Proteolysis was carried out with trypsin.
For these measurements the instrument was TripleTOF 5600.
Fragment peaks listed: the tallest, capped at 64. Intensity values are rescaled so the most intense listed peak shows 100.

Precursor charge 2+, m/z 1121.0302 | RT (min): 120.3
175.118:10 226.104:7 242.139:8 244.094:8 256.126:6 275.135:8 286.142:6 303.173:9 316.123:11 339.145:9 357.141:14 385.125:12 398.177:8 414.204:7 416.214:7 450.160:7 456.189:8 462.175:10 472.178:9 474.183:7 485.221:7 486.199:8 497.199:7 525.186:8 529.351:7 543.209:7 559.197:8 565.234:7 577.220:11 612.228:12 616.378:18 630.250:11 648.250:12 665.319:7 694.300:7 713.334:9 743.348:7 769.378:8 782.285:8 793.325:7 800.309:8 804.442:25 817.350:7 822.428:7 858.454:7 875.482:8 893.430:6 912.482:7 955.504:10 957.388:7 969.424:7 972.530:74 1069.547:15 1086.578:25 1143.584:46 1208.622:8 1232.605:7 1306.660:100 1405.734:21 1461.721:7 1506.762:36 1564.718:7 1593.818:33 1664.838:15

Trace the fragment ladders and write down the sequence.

Taking the precursor at m/z 1121.0302 with its charge of 2+, we get a neutral mass of 2240.046 Da.

Here is the y series, read from the C-terminus and starting from water plus a proton (19.018):
y1 175.118: +156.100 = R
y2 303.173: +128.055 = Q
y4 529.351: +226.178 = a mass that would fit L/I + L/I
y5 616.378: +87.027 = S
y7 804.442: +188.064 = tentatively G + M, or S + T, order unknown
y8 875.482: +71.040 = A
y9 972.530: +97.048 = P
y10 1086.578: +114.048 = N
y11 1143.584: +57.006 = G
y12 1306.660: +163.076 = Y
y13 1405.734: +99.074 = V
y14 1506.762: +101.028 = T
y16 1664.838: +158.076 = tentatively A + S, or G + T, order unknown
Delta mass, final y ion to intact peptide (MH+): 576.22 = a gap of unknown composition

The b ladder begins at 1.007 (a proton) and is read from the N-terminus:
b(n) 462.175: +461.168 = a gap of unknown composition
b(n) 577.220: +115.045 = D
b(n) 648.250: +71.030 = A

b 648.250 plus y 1506.762 differs from the neutral mass plus two protons by 87.05 = S

Putting the steps together: (461.168 Da)DASTVYGNPA(188.064 Da)S(226.178 Da)QR. This is not a full sequence.

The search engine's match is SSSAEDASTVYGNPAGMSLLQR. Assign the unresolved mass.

461.168: SSSAE, 461.176 by calculation
188.064: GM, 188.062 by calculation
226.178: LL, 226.168 by calculation
Calculated mass 2240.038 Da; observed 2240.046 Da.

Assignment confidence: almost certain, 99%
Fragment ions: {"1306.660": "y12+", "972.530": "y9+", "1143.584": "y11+", "1506.762": "y14+", "1593.818": "y15+", "1086.578": "y10+", "804.442": "y7+", "1405.734": "y13+", "616.378": "y5+", "1069.547": "y10-NH3+", "1664.838": "y16+", "648.250": "b7+", "577.220": "b6+", "462.175": "b5+", "955.504": "y9-NH3+", "175.118": "y1+", "303.173": "y2+", "244.094": "b3-H2O+", "559.197": "b6-H2O+", "875.482": "y8+", "529.351": "y4+", "858.454": "y8-NH3+"}